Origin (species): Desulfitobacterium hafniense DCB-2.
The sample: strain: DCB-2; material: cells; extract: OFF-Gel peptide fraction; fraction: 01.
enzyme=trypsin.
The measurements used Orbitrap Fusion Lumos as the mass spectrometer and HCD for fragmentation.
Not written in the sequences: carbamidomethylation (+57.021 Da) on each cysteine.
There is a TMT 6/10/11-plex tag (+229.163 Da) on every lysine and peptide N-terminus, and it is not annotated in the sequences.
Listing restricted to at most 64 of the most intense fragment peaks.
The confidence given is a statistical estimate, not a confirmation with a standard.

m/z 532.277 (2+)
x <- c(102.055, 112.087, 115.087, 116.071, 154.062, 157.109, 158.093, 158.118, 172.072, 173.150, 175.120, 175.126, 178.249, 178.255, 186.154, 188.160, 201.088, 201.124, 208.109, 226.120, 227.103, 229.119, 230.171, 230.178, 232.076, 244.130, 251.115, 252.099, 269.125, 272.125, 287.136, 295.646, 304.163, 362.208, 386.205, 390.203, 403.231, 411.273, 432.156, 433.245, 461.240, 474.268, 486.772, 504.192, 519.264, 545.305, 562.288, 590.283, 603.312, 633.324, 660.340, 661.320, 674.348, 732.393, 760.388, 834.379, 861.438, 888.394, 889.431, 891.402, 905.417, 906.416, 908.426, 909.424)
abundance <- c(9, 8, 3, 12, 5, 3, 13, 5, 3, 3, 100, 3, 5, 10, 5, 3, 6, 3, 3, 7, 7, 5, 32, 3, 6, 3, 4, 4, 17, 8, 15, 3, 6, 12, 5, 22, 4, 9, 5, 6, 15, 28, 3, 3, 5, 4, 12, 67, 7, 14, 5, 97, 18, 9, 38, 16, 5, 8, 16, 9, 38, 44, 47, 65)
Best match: CAEAVER, 0.99
Elemental formula: C40[13C]4H75N12[15N]O15S
Calculated mass: 1062.5331 Da
Share of listed intensity explained: 61%
Backbone bonds with an ion: 6 of 6
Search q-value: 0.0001
From protein: Uroporphyrinogen-III decarboxylase-like protein (Dhaf_2125, B8FS23)
Protein positions: 279-285
Neutral mass: 1062.539 Da
Labelled peaks: imm. E at 102.06, imm. R-NH3 at 112.09, y1-H2O at 157.11, y1-NH3 at 158.09, y1 at 175.12, int AE at 201.09, int VE-CO at 201.12, int VE at 229.12, intact tag at 230.17, int AEA at 272.13, y2-NH3 at 287.14, y2 at 304.16, a1 at 362.21, y3-NH3 at 386.21, b1 at 390.20, y3 at 403.23, a2 at 433.25, b2 at 461.24, y4 at 474.27, a3 at 562.29, b3 at 590.28, y5 at 603.31, a4 at 633.32, b4 at 661.32, y6 at 674.35, a5 at 732.39, b5 at 760.39, a6 at 861.44, b6 at 889.43